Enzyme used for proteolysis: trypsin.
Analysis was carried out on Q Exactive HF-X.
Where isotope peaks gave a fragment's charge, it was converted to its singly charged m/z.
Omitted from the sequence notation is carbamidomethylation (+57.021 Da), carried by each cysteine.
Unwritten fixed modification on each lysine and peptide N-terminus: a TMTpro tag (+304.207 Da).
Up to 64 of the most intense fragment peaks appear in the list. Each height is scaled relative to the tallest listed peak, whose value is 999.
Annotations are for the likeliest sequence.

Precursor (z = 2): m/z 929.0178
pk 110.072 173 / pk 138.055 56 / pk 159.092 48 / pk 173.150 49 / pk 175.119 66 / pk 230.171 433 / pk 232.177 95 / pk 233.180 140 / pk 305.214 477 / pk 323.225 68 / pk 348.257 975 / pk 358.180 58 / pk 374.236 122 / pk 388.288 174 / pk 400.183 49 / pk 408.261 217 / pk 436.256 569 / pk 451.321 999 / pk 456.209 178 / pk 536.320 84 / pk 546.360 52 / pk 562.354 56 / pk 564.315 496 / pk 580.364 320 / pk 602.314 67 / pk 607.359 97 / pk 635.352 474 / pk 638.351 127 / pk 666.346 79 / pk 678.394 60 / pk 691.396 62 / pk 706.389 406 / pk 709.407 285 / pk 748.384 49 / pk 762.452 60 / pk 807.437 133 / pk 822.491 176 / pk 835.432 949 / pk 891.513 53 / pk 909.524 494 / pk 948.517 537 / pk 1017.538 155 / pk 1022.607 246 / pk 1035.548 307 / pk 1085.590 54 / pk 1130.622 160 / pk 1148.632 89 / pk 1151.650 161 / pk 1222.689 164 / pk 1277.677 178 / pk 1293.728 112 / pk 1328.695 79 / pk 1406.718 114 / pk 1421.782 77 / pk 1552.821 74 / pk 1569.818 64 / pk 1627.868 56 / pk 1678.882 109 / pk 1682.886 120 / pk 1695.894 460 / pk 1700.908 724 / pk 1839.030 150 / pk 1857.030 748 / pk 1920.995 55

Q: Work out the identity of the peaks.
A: 451.321: y1 +K, 580.364: y2 +E, 709.407: y3 +E, 822.491: y4 +L, 909.524: y5 +S, 1022.607: y6 +I, 1151.650: y7 +E, 1222.689: y8 +A, 1293.728: y9 +A, 1421.782: y10 +Q, 436.256: b1 +M, 564.315: b2 +Q, 635.352: b3 +A, 706.389: b4 +A, 835.432: b5 +E, 948.517: b6 +I, 1035.548: b7 +S, 1148.632: b8 +L, 1277.677: b9 +E, 1406.718: b10 +E, 562.354: y2-H2O, 691.396: y3-H2O, 891.513: y5-H2O, 1017.538: b7-H2O, 1130.622: b8-H2O, 408.261: a1, 536.320: a2, 607.359: a3, 678.394: a4, 807.437: a5, 1857.030: parent, 400.183: internal-QAAE, 305.214: cleaved tag

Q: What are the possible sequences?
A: MQAAEISLEEK
Confidence: 99%
Could also be: none close

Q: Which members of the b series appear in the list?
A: b1, b2, b3, b4, b5, b6, b7, b8, b9 and b10.

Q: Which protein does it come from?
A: Myocardial zonula adherens protein (MYZAP, P0CAP1), residues 285 to 295.